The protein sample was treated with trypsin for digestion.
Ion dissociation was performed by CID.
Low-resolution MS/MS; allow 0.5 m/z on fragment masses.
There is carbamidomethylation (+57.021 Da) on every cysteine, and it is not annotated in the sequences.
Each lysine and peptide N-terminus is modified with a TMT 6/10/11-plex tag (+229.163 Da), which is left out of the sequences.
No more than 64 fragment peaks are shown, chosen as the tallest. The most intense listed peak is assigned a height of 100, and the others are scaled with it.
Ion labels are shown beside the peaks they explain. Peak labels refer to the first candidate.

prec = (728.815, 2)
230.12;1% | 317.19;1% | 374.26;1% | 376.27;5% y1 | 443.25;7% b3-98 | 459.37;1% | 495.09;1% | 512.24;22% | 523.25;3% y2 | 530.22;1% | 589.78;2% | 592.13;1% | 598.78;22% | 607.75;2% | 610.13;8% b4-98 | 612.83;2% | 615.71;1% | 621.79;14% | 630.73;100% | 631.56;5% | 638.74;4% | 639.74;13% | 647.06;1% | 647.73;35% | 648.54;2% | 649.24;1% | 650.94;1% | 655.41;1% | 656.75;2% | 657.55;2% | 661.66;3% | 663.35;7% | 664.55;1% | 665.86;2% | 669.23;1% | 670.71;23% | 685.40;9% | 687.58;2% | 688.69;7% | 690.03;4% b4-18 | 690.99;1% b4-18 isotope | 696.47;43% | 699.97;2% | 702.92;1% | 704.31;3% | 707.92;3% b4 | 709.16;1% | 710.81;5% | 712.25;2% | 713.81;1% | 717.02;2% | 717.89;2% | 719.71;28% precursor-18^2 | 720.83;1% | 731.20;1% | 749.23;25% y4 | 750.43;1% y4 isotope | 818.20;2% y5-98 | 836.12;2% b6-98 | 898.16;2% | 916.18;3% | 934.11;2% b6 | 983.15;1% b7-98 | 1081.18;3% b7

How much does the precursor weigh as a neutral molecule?
Subtract 1.00728 from the m/z and multiply the result by 2: 1455.615 Da.

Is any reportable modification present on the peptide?
Modified: yes (phosphorylation on S3, phosphorylation on S4 and oxidation on M7).

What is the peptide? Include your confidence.
#1 SGS(+79.97)S(+79.97)PEM(+15.99)K (strong, 95%)

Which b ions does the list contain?
b4, b6 and b7.

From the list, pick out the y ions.
y1, y2 and y4.